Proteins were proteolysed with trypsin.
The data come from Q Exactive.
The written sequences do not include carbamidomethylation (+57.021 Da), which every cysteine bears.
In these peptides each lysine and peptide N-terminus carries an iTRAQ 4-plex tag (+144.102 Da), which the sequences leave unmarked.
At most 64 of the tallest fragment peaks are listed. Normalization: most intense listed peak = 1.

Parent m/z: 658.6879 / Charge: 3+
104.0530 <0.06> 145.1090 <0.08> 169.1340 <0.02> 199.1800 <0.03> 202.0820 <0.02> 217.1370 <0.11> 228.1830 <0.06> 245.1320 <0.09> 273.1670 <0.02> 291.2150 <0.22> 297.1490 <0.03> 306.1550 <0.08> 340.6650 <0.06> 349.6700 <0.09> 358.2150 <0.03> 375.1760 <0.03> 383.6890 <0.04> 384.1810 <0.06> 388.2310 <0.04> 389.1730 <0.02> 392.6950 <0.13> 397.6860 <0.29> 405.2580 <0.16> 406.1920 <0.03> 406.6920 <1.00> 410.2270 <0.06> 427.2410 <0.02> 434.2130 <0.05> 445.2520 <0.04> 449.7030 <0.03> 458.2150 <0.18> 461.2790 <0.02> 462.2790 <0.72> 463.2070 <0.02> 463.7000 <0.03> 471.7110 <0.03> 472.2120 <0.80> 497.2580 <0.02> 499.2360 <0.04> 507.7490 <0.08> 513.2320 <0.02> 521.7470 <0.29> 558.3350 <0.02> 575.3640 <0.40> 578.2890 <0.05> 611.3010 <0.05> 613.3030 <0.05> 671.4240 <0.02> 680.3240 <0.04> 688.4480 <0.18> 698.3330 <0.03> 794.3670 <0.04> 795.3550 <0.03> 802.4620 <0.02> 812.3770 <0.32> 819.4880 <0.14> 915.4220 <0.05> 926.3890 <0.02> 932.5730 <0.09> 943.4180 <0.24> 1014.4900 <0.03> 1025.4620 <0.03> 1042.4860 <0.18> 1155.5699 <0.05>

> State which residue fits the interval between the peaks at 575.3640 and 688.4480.
A gap of 113.0840 fits leucine or isoleucine (L/I), residue mass 113.0841.

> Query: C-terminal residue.
Lysine [K].

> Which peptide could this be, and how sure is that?
QHSNSNMVIMLIGNK - 99%

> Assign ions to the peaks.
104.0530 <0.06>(imm. M) 145.1090 <0.08>(cleaved tag) 169.1340 <0.02>(?) 199.1800 <0.03>(?) 202.0820 <0.02>(int SN) 217.1370 <0.11>(int IM-CO) 228.1830 <0.06>(?) 245.1320 <0.09>(int IM) 273.1670 <0.02>(b1) 291.2150 <0.22>(y1) 297.1490 <0.03>(b4-H2O^2+) 306.1550 <0.08>(b4^2+) 340.6650 <0.06>(b5-H2O^2+) 349.6700 <0.09>(b5^2+) 358.2150 <0.03>(int IML) 375.1760 <0.03>(?) 383.6890 <0.04>(?) 384.1810 <0.06>(?) 388.2310 <0.04>(y2-NH3) 389.1730 <0.02>(?) 392.6950 <0.13>(?) 397.6860 <0.29>(b6-H2O^2+) 405.2580 <0.16>(y2) 406.1920 <0.03>(?) 406.6920 <1.00>(b6^2+) 410.2270 <0.06>(b2) 427.2410 <0.02>(?) 434.2130 <0.05>(?) 445.2520 <0.04>(y3-NH3) 449.7030 <0.03>(?) 458.2150 <0.18>(?) 461.2790 <0.02>(?) 462.2790 <0.72>(y3) 463.2070 <0.02>(b7-H2O^2+) 463.7000 <0.03>(b7-NH3^2+) 471.7110 <0.03>(?) 472.2120 <0.80>(b7^2+) 497.2580 <0.02>(b3) 499.2360 <0.04>(?) 507.7490 <0.08>(?) 513.2320 <0.02>(b8-NH3^2+) 521.7470 <0.29>(b8^2+) 558.3350 <0.02>(y4-NH3) 575.3640 <0.40>(y4) 578.2890 <0.05>(b9^2+) 611.3010 <0.05>(b4) 613.3030 <0.05>(?) 671.4240 <0.02>(y5-NH3) 680.3240 <0.04>(b5-H2O) 688.4480 <0.18>(y5) 698.3330 <0.03>(b5) 794.3670 <0.04>(b6-H2O) 795.3550 <0.03>(b6-NH3) 802.4620 <0.02>(y6-NH3) 812.3770 <0.32>(b6) 819.4880 <0.14>(y6) 915.4220 <0.05>(a7) 926.3890 <0.02>(b7-NH3) 932.5730 <0.09>(y7) 943.4180 <0.24>(b7) 1014.4900 <0.03>(a8) 1025.4620 <0.03>(b8-NH3) 1042.4860 <0.18>(b8) 1155.5699 <0.05>(b9)

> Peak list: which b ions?
b1, b2, b3, b4, b5, b6, b7, b8 and b9.

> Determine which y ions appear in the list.
y1, y2, y3, y4, y5, y6 and y7.